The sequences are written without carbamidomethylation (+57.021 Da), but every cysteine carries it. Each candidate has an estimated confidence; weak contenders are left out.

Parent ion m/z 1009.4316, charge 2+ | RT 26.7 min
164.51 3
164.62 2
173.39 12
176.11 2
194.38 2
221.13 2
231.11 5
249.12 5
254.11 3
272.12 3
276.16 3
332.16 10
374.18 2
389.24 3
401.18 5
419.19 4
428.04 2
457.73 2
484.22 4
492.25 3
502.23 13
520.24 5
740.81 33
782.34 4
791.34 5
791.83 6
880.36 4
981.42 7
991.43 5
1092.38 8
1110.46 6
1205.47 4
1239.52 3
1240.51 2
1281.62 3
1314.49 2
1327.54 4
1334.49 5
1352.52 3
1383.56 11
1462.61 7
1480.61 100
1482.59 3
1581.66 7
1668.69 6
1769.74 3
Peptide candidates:
1. FTTSTPGSEETCESDIEK: 99%
Formula: C82H128N20O37S; Monoisotopic mass: 2016.8470 Da; Precursor error: +0.8 ppm; Explained intensity: 71%; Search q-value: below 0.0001; Protein match: WD40-like Beta Propeller Repeat protein (FEAC_03170, A0A0D8FXK3); Residues: 93-110; Organism: Ferrimicrobium acidiphilum; Observed mass: 2016.849 Da; Specificity: one end was not made by the enzyme
Explained peaks: a2 = 221.13; b2-H2O = 231.11; b2 = 249.12; y2 = 276.16; b3-H2O = 332.16; y3 = 389.24; b4-H2O = 419.19; b5-H2O = 520.24; y13 2+ = 740.81; y14-H2O 2+ = 782.34; y14 2+ = 791.34; y14 2+ M+1 = 791.83; y7 = 880.36; y8 = 981.42; y9 = 1110.46; y10 = 1239.52; y12 = 1383.56; y13-H2O = 1462.61; y13 = 1480.61; y14 = 1581.66; y15 = 1668.69; y16 = 1769.74

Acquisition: The specimen is from Ferrimicrobium acidiphilum DSM 19497. Sample conditions: run type: fraction series; strain: DSM 19497; material: cells; fraction: basic reverse phase fraction 02. Proteins were cut into peptides with trypsin. Tandem mass spectra were obtained on Orbitrap Fusion by means of HCD fragmentation.